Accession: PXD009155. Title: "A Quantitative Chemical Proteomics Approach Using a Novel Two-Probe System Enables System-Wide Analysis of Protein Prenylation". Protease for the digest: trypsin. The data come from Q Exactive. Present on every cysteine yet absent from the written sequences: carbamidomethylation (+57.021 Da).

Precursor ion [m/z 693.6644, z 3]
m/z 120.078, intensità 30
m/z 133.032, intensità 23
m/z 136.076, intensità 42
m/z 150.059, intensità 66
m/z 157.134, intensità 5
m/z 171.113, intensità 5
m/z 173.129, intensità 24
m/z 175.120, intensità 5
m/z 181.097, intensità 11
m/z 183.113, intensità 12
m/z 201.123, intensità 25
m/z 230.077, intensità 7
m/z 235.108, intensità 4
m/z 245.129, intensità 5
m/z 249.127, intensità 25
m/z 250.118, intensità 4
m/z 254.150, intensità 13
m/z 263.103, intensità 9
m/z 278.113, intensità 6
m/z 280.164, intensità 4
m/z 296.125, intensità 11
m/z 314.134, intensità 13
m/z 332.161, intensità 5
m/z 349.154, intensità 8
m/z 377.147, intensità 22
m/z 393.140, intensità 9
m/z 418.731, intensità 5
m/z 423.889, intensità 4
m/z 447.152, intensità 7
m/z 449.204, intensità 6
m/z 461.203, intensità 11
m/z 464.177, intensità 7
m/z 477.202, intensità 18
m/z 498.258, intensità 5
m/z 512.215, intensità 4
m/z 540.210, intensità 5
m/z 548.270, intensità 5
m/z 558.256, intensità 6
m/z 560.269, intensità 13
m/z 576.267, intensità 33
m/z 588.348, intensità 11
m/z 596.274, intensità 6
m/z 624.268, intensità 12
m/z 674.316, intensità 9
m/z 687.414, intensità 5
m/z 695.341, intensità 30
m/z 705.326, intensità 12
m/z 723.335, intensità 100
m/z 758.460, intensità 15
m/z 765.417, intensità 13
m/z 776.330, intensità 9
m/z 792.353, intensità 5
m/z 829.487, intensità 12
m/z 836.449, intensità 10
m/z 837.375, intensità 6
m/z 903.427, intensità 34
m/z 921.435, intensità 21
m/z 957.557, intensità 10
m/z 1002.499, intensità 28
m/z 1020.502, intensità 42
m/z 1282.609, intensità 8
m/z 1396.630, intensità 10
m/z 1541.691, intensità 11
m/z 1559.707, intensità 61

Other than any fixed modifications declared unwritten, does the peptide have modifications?
None to report.

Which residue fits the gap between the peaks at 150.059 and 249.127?
It works out to 99.068, which fits valine (V) (residue mass 99.068).

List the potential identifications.
FPSEYVPTVFDNYAVTVM - very strong, 99%

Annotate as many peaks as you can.
136.076: imm Y
150.059: y1
171.113: internal-AV
173.129: internal-TV-CO
183.113: internal-TV-H2O
201.123: internal-TV
230.077: internal-DN
235.108: internal-YA
245.129: b2
249.127: y2
250.118: internal-NY-CO
263.103: internal-FD
278.113: internal-NY
296.125: internal-PSE-H2O
314.134: internal-PSE
332.161: b3
349.154: internal-NYA
377.147: internal-FDN
393.140: internal-DNY
461.203: b4
464.177: internal-DNYA
477.202: internal-PSEY
540.210: internal-FDNY
560.269: internal-PTVFD
576.267: internal-PSEYV
596.274: a5
624.268: b5
674.316: internal-PTVFDN
695.341: a6
705.326: b6-H2O
723.335: b6
903.427: b8-H2O
921.435: b8
1002.499: b9-H2O
1020.502: b9
1282.609: b11
1396.630: b12
1541.691: b13-H2O
1559.707: b13

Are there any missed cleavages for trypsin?
No, none.

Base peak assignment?
The signal at m/z 723.335 corresponds to b6, namely the first 6 residues (FPSEYV), charge 1+.